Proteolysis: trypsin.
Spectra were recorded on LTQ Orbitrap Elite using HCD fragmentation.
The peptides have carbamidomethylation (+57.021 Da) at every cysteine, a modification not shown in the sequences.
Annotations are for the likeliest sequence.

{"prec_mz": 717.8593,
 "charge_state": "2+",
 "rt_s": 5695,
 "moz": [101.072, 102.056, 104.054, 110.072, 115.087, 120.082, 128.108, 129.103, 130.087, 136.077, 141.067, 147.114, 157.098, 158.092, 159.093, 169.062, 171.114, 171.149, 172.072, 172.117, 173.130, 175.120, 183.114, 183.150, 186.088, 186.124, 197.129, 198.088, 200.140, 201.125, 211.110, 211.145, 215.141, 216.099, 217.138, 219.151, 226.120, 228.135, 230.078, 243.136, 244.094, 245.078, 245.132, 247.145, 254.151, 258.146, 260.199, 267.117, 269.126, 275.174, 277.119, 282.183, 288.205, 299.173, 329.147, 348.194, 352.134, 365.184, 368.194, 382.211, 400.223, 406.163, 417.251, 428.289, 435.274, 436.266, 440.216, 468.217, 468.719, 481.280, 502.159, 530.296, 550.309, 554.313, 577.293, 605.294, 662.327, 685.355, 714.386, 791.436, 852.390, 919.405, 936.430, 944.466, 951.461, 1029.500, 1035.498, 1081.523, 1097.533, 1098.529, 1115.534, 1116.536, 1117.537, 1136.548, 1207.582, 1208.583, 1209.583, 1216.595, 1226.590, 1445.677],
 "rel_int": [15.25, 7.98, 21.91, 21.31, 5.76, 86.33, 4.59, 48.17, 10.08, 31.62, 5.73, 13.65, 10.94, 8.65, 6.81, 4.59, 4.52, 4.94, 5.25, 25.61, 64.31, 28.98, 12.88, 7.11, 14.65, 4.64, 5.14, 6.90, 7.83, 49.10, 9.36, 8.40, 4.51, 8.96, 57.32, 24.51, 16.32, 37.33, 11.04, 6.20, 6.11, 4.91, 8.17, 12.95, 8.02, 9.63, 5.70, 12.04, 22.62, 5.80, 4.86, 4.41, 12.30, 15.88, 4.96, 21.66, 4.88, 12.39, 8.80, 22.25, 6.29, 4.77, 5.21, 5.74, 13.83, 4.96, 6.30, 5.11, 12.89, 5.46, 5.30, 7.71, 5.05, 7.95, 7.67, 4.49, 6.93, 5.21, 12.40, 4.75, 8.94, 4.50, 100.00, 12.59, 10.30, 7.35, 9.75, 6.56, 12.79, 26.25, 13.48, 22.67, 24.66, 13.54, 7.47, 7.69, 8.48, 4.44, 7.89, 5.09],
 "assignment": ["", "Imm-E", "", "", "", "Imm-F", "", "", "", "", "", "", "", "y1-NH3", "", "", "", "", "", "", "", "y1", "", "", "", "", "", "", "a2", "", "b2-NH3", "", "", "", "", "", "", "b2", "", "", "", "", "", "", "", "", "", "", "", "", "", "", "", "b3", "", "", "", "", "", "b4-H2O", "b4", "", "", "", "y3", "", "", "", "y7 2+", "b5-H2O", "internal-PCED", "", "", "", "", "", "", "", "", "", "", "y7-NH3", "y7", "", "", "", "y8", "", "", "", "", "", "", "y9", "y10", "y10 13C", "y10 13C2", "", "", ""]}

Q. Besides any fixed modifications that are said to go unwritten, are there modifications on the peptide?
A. No modification to report.

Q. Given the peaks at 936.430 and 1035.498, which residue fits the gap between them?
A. Delta = 99.068; match: valine (V) (residue mass 99.068).

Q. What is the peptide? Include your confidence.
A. LNATVPCEDLFR
Conf.: 99%

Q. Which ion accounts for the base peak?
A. m/z 936.430 is y7: the last 7 residues (PCEDLFR), charge 1+.

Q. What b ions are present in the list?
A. b2, b3 and b4.